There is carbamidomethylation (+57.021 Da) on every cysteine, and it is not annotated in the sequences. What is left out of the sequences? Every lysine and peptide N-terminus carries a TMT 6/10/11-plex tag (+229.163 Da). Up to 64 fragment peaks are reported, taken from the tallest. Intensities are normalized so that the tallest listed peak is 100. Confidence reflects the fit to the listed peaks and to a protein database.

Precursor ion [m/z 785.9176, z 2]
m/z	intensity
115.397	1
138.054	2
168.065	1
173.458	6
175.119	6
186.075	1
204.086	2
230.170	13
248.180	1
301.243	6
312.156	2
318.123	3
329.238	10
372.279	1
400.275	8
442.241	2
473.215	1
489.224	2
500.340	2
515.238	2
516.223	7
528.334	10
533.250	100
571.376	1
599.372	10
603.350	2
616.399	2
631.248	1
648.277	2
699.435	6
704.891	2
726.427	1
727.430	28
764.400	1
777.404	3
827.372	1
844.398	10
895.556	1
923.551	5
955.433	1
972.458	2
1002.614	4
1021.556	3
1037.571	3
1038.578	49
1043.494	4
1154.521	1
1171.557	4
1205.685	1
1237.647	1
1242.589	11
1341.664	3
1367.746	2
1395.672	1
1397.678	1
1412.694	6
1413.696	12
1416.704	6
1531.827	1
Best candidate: VAQAQPVDPTCR
Confidence: 99%
Calculated monoisotopic mass: 1569.8136 Da
Bonds covered: 8 of 11
Protein match: Kynurenine formamidase (AFMID, Q63HM1)
Protein positions: 227-238
Protein's organism: Homo sapiens
Residues the ladder does not order: P6-V7, P9-C11
Fragment assignments: [(175.119, "y1"), (230.170, "cleaved tag"), (301.243, "a1"), (312.156, "int(PVD)"), (318.123, "y2-NH3"), (329.238, "b1"), (372.279, "a2"), (400.275, "b2"), (500.340, "a3"), (515.238, "y4-H2O"), (516.223, "y4-NH3"), (528.334, "b3"), (533.250, "y4"), (571.376, "a4"), (599.372, "b4"), (631.248, "y5-NH3"), (648.277, "y5"), (699.435, "a5"), (727.430, "b5"), (777.404, "parent-NH3++"), (827.372, "y7-NH3"), (844.398, "y7"), (895.556, "a7"), (923.551, "b7"), (955.433, "y8-NH3"), (972.458, "y8"), (1021.556, "b8-NH3"), (1038.578, "b8"), (1043.494, "y9"), (1154.521, "y10-NH3"), (1171.557, "y10"), (1242.589, "y11")]

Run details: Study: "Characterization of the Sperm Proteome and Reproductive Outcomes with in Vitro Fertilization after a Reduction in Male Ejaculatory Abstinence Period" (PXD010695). The origin of the sample is Homo sapiens. Recorded for this sample: material: sperm from semen; clinical group: normal. Cleavage enzyme: trypsin. Spectra were recorded on Orbitrap Fusion using HCD fragmentation.